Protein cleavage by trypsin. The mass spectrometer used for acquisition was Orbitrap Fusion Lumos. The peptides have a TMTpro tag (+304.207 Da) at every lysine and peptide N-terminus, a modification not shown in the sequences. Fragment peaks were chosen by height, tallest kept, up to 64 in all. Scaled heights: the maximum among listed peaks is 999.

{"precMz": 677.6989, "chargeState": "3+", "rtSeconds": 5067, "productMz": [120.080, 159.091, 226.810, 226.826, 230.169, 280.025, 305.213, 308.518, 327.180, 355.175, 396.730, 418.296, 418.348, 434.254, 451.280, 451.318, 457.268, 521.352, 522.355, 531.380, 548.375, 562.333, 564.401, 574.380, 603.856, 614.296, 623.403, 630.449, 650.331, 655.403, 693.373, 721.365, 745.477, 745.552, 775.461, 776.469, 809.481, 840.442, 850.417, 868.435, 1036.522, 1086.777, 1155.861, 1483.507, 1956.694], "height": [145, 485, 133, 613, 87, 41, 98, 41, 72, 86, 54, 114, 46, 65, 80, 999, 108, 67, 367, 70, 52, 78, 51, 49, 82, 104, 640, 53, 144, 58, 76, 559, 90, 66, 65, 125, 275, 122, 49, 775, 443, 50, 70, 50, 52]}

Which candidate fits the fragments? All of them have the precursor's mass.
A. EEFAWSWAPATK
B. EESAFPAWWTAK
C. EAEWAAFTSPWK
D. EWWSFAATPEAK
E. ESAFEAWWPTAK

Candidate B: EESAFPAWWTAK.

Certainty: 99%
Peaks accounted for: 451.32 [y1] | 868.44 [b5] | 623.40 [y3] | 721.37 [b4] | 159.09 [imm. W] | 1036.52 [b7] | 522.36 [y2] | 809.48 [y4] | 120.08 [imm. F] | 650.33 [b3] | 840.44 [a5] | 305.21 [whole tag] | 355.18 [int. PAW] | 693.37 [a4] | 434.25 [b1] | 396.73 [y4-NH3²⁺] | 850.42 [b5-H2O]